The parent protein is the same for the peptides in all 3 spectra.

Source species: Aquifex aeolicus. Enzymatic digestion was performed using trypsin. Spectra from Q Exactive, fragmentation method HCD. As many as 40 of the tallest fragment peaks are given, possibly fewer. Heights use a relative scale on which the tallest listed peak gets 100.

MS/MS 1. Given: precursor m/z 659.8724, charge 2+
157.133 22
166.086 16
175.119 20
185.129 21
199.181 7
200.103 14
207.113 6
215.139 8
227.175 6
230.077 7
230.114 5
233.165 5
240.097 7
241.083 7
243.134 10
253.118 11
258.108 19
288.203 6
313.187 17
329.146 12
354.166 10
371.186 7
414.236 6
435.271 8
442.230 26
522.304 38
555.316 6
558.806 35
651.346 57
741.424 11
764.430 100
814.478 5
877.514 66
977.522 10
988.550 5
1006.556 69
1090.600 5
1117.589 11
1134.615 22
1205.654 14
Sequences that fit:
  LAQEILESFIR - 99%
Explained peaks: {"157.133": "a2", "175.119": "y1", "185.129": "b2", "199.181": "internal IL-CO", "200.103": "internal AQ", "215.139": "internal EI-CO", "227.175": "internal IL", "230.114": "internal QE-CO", "240.097": "internal QE-H2O", "243.134": "internal EI", "258.108": "internal QE", "288.203": "y2", "313.187": "b3", "329.146": "internal AQE", "414.236": "a4", "435.271": "y3", "442.230": "b4", "522.304": "y4", "555.316": "b5", "558.806": "y9-H2O²⁺", "651.346": "y5", "764.430": "y6", "877.514": "y7", "988.550": "y8-H2O", "1006.556": "y8", "1117.589": "y9-NH3", "1134.615": "y9", "1205.654": "y10"}

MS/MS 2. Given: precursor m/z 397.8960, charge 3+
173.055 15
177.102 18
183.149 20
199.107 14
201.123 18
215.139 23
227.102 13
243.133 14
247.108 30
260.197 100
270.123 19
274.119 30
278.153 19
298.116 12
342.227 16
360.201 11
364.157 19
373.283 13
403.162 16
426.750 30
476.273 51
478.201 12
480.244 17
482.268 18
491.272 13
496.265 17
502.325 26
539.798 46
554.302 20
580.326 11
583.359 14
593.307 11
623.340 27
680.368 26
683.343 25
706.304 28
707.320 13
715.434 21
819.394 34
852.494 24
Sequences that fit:
  LPEHNVEILK - 99%
Explained peaks: {"183.149": "a2", "260.197": "y2", "360.201": "y9³⁺", "373.283": "y3", "426.750": "y7²⁺", "478.201": "internal PEHN", "482.268": "y8-H2O²⁺", "491.272": "y8²⁺", "502.325": "y4", "539.798": "y9²⁺", "715.434": "y6", "819.394": "b7", "852.494": "y7"}

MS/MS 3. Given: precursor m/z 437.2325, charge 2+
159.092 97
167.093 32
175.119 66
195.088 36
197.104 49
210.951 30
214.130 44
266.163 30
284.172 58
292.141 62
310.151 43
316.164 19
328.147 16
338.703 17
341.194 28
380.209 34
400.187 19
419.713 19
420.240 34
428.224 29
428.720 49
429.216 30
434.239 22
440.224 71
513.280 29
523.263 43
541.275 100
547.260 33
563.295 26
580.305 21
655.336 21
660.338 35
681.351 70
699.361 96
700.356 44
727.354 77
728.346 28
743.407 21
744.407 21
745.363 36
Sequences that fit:
  GRPETWK - 95%
Explained peaks: {"159.092": "immonium W", "197.104": "b2-NH3", "214.130": "b2", "316.164": "y2-NH3", "428.224": "parent-H2O²⁺", "428.720": "parent-NH3²⁺", "434.239": "y3", "440.224": "b4", "513.280": "a5", "523.263": "b5-H2O", "541.275": "b5", "660.338": "y5", "699.361": "a6", "727.354": "b6"}

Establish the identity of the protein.
Dihydropteroate synthase (folP, O67448).

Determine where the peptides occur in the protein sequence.
LAQEILESFIR (95-105), GRPETWK (256-262), LPEHNVEILK (308-317).

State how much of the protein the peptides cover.
28 out of 399 residues (7%).